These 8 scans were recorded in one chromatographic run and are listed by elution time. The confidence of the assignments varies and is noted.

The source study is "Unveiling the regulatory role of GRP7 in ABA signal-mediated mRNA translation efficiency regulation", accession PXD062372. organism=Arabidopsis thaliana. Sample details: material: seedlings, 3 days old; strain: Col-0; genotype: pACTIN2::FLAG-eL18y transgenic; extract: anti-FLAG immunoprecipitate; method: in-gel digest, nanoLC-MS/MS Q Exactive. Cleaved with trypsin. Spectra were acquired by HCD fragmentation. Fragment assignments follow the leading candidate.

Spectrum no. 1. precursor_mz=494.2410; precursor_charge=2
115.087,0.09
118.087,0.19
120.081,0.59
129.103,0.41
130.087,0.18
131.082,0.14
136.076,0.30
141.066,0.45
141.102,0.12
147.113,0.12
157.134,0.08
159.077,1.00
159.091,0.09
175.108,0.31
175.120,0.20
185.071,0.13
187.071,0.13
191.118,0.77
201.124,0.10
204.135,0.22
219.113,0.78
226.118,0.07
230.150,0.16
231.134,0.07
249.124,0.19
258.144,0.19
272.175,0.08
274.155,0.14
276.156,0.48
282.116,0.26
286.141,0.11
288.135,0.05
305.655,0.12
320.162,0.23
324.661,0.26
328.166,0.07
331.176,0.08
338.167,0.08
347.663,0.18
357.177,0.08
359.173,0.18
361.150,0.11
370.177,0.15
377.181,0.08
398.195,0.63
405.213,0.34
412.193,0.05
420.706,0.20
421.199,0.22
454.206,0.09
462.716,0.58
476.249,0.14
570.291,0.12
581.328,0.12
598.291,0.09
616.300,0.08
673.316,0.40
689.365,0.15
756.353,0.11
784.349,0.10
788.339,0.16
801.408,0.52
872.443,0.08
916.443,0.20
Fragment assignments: 159.077 -> a2 | 801.408 -> y7 | 129.103 -> y1-H2O | 136.076 -> Imm-Y | 204.135 -> y2 | 916.443 -> y8 | 130.087 -> y1-NH3 | 187.071 -> b2 | 147.113 -> y1 | 581.328 -> y5 | 756.353 -> a7 | 784.349 -> b7
Rank 1: ADGYILEGK with a sodium ion in place of a proton (+21.982 Da); the site is not settled
Estimated probability: 0.70
Alternatives: none

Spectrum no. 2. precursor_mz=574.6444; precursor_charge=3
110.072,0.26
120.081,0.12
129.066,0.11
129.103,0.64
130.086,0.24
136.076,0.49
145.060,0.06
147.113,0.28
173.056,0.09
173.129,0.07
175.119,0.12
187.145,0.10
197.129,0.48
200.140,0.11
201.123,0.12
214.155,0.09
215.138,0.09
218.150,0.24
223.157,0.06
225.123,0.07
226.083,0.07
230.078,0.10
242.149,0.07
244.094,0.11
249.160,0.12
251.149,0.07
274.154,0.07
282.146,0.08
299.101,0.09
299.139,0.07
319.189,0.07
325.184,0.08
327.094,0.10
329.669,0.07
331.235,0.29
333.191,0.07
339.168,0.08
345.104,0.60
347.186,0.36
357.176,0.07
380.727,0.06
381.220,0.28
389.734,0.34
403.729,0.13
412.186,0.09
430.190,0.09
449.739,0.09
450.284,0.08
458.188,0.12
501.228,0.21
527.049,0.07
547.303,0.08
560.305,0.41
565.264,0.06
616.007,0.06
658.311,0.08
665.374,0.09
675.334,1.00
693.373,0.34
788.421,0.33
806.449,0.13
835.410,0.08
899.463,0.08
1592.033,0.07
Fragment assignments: 675.334 -> y7 | 129.103 -> y1-H2O | 345.104 -> int N(+0.98)GGD | 560.305 -> y6 | 347.186 -> b6(2+) | 693.373 -> b6 | 788.421 -> y8 | 331.235 -> y3 | 147.113 -> y1 | 110.072 -> Imm-H | 218.150 -> y2 | 130.086 -> y1-NH3 | 403.729 -> b7(2+) | 806.449 -> b7 | 201.123 -> y2-NH3 | 200.140 -> b2 | 244.094 -> int NE | 230.078 -> int N(+0.98)GG | 173.056 -> int N(+0.98)G | 449.739 -> y9-H2O(2+) | 214.155 -> int IQ-CO | 665.374 -> a6 | 899.463 -> y9-NH3 | 658.311 -> y7-NH3 | 547.303 -> b5-NH3 | 450.284 -> b4 | 339.168 -> int LNE-H2O | 242.149 -> int IQ | 226.083 -> int NE-H2O | 357.176 -> int LNE | 274.154 -> b5-NH3(2+) | 251.149 -> int HL | 319.189 -> b3-H2O | 223.157 -> int HL-CO | 145.060 -> int N(+0.98)G-CO
Rank 1: KAHLNEIQIN(+0.98)GGDIAK
Estimated probability: 0.90
Alternatives: none
Chemical formula: C74H124N22O25

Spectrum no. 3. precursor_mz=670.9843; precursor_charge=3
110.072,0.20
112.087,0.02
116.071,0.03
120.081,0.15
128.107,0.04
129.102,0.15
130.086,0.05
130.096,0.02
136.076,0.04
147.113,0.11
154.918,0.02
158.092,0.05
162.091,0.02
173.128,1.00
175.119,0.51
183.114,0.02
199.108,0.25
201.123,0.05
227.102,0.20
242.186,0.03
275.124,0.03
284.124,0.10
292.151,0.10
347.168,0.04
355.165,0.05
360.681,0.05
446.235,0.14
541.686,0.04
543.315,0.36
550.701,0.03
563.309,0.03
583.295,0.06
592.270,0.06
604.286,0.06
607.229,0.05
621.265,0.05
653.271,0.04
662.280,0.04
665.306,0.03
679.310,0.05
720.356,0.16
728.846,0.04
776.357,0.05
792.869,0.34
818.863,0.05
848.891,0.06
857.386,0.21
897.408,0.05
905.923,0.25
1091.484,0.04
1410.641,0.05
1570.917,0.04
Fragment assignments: 173.128 -> a2 | 175.119 -> y1 | 792.869 -> y14(2+) | 199.108 -> int PE-CO | 905.923 -> y16(2+) | 857.386 -> y15(2+) | 110.072 -> Imm-H | 227.102 -> int PE | 720.356 -> y6 | 446.235 -> y4 | 292.151 -> y5(2+) | 284.124 -> int PEG | 583.295 -> y5 | 604.286 -> y16(3+) | 360.681 -> y6(2+) | 355.165 -> int PEGA | 158.092 -> y1-NH3 | 679.310 -> y11(2+) | 201.123 -> b2 | 897.408 -> y16-NH3(2+) | 1410.641 -> b13-H2O | 728.846 -> y12(2+) | 347.168 -> y3 | 665.306 -> parent-NH3(3+) | 275.124 -> int HH | 183.114 -> b2-H2O | 112.087 -> Imm-R-NH3
Rank 1: SIPEGAVIC(+57.02)NVEHHVGDR plus a sodium ion in place of a proton (+21.982 Da), site not determined
Estimated probability: 0.90
Alternatives: none
Protein match: Large ribosomal subunit protein uL2x (RPL8C, Q42064); Position in protein: 106-123; Taxon: Arabidopsis thaliana

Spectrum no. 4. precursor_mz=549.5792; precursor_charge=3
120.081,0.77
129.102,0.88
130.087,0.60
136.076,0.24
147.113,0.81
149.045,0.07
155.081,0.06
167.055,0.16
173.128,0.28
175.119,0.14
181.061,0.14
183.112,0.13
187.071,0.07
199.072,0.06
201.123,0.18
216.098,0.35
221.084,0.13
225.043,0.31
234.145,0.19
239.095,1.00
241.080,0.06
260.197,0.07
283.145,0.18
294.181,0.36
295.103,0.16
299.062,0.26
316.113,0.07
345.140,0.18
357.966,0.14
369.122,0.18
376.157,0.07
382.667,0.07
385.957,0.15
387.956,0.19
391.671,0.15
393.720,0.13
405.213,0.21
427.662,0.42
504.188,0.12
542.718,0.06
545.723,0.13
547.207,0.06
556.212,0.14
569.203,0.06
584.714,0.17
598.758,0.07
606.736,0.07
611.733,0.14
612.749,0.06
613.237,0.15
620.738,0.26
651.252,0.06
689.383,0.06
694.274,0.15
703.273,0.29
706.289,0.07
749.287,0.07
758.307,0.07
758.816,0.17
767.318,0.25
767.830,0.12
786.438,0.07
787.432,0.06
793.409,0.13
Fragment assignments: 129.102 -> y1-H2O | 147.113 -> y1 | 120.081 -> Imm-F | 130.087 -> y1-NH3 | 294.181 -> y2 | 173.128 -> a2 | 767.318 -> y14(2+) | 405.213 -> y3-H2O | 345.140 -> int SQE | 201.123 -> b2 | 758.816 -> y14-NH3(2+) | 183.112 -> b2-H2O | 545.723 -> y10(2+) | 793.409 -> y7 | 758.307 -> y14-H2O(2+) | 316.113 -> int GEE
Rank 1: ISQEVSGDALGEEFK, carrying a calcium ion in place of two protons (+37.947 Da) at an undetermined site
Estimated probability: 0.20
Alternatives: LSQEVSGDALGEEFK, carrying a calcium ion in place of two protons (+37.947 Da) at an undetermined site (confidence 0.20)
These differ only by I and L, which have the same mass.

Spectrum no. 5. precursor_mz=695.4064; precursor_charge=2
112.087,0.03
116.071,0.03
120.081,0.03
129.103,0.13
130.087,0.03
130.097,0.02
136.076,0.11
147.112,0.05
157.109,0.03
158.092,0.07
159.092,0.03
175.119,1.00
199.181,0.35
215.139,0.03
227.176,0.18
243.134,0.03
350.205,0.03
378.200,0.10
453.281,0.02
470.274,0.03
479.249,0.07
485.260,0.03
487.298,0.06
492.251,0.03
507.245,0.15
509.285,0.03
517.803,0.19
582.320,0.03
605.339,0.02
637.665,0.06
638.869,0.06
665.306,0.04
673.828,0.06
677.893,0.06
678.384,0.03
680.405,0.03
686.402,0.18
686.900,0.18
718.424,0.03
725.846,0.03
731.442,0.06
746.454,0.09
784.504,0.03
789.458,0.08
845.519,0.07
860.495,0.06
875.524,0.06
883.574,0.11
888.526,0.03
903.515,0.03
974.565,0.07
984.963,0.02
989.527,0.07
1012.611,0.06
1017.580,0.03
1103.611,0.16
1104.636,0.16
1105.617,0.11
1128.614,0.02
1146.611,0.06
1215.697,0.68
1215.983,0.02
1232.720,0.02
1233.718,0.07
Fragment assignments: 175.119 -> y1 | 1215.697 -> b11 | 199.181 -> a2 | 686.900 -> parent-NH3(2+) | 686.402 -> parent-H2O(2+) | 227.176 -> b2 | 507.245 -> b4 | 883.574 -> y8 | 378.200 -> b3 | 158.092 -> y1-NH3 | 479.249 -> a4 | 1146.611 -> y10-NH3 | 875.524 -> a8 | 487.298 -> y4 | 1012.611 -> y9 | 638.869 -> y11(2+) | 350.205 -> a3 | 470.274 -> y4-NH3 | 784.504 -> y7 | 112.087 -> Imm-R-NH3 | 903.515 -> b8 | 157.109 -> y1-H2O | 582.320 -> y10(2+)
Rank 1: ILEEVAIIPSKR plus a sodium ion in place of a proton (+21.982 Da), site not determined
Estimated probability: 0.90
Alternatives: none

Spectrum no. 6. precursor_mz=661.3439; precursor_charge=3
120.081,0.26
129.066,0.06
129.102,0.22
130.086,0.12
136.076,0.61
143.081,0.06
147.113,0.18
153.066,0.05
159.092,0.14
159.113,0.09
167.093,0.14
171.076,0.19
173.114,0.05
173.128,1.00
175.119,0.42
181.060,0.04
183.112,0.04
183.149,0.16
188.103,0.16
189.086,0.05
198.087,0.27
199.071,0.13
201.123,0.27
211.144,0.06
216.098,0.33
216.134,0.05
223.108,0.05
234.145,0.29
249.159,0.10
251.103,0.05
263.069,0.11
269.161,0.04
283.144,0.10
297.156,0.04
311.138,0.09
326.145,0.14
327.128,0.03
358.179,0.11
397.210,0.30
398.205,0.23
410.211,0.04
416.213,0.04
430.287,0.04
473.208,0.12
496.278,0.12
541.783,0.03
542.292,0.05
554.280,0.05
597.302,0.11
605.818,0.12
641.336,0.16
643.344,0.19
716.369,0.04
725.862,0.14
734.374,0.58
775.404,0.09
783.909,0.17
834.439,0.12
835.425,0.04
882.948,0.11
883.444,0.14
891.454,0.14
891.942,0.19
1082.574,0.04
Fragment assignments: 173.128 -> a2 | 734.374 -> y11(2+) | 175.119 -> y1 | 216.098 -> int NT | 198.087 -> int NT-H2O | 201.123 -> b2 | 398.205 -> b4-H2O | 783.909 -> y12(2+) | 188.103 -> int NT-CO | 641.336 -> y10(2+) | 725.862 -> y11-NH3(2+) | 883.444 -> y14-NH3(2+)+i | 891.454 -> y14(2+) | 159.092 -> Imm-W | 605.818 -> y9(2+) | 834.439 -> y13(2+) | 597.302 -> y9-NH3(2+) | 882.948 -> y14-NH3(2+) | 775.404 -> y6 | 416.213 -> b4 | 1082.574 -> y8 | 430.287 -> y3 | 297.156 -> b3-H2O | 183.112 -> b2-H2O | 541.783 -> y8(2+)
Rank 1: SLNTVWAQH(+57.02)LSEEVRR
Estimated probability: 0.65
Alternatives: none

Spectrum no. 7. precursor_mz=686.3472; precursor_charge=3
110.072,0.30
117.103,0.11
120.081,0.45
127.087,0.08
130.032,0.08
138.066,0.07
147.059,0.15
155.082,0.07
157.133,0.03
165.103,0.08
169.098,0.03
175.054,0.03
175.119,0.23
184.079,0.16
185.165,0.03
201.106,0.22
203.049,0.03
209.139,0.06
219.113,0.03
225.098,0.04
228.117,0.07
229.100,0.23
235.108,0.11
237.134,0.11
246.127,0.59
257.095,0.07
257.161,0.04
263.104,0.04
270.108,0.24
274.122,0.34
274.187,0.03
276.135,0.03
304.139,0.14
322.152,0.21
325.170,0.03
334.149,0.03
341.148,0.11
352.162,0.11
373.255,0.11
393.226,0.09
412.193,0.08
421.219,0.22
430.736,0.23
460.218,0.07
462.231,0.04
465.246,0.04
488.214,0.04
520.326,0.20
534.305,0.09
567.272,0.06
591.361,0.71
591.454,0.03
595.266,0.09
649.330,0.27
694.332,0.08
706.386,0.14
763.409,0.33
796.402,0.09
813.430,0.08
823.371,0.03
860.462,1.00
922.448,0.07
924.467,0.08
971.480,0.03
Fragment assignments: 860.462 -> y8 | 591.361 -> y5 | 246.127 -> a2 | 120.081 -> Imm-F | 274.122 -> b2 | 763.409 -> y7 | 110.072 -> Imm-H | 649.330 -> int PSHVLD | 270.108 -> int PGD | 175.119 -> y1 | 430.736 -> y8(2+) | 421.219 -> int PSHV | 322.152 -> int PSH | 520.326 -> y4 | 706.386 -> y6 | 304.139 -> int PSH-H2O | 341.148 -> int PGDA | 237.134 -> int HV | 373.255 -> y3 | 235.108 -> int DF-CO | 595.266 -> b5 | 534.305 -> int PSHVL | 694.332 -> b6 | 127.087 -> int PG-CO | 155.082 -> int PG | 922.448 -> b8 | 567.272 -> a5 | 209.139 -> int HV-CO | 257.161 -> y2-NH3 | 225.098 -> int SH | 488.214 -> int DFQP | 465.246 -> int HVLD | 263.104 -> int DF | 276.135 -> int FQ | 274.187 -> y2 | 219.113 -> int AF
Rank 1: VC(+71.04)PSHVLDFQPGDAFVVR
Estimated probability: 0.75
Alternatives: none

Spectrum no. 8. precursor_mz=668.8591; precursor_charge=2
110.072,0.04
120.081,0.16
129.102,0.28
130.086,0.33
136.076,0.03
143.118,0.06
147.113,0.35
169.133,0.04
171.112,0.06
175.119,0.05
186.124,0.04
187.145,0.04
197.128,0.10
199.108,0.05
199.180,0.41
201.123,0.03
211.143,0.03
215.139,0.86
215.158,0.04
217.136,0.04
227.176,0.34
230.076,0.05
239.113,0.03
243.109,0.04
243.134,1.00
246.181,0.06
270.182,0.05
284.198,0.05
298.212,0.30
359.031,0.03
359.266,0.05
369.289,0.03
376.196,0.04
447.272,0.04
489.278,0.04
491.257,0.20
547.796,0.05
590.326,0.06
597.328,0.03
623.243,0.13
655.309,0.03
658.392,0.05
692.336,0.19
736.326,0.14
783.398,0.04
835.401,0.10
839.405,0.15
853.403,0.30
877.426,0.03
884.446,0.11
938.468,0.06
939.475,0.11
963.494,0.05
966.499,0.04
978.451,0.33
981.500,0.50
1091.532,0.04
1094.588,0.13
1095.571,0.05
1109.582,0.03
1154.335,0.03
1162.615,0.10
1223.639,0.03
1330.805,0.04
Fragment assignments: 243.134 -> b2 | 215.139 -> a2 | 981.500 -> y8 | 147.113 -> y1 | 130.086 -> y1-NH3 | 978.451 -> b8 | 129.102 -> y1-H2O | 491.257 -> y8(2+) | 736.326 -> int PTWTD(+21.98)I | 1094.588 -> y9 | 623.243 -> int PTWTD(+21.98) | 884.446 -> y7 | 171.112 -> int PT-CO | 246.181 -> y2 | 963.494 -> y8-H2O | 547.796 -> y9(2+) | 199.108 -> int PT | 359.266 -> y3 | 1091.532 -> b9 | 783.398 -> y6 | 211.143 -> int LP | 1223.639 -> y10 | 597.328 -> y5
Rank 1: IELPTWTDIVK with a sodium ion in place of a proton (+21.982 Da) (unlocalised)
Estimated probability: 0.90
Alternatives: none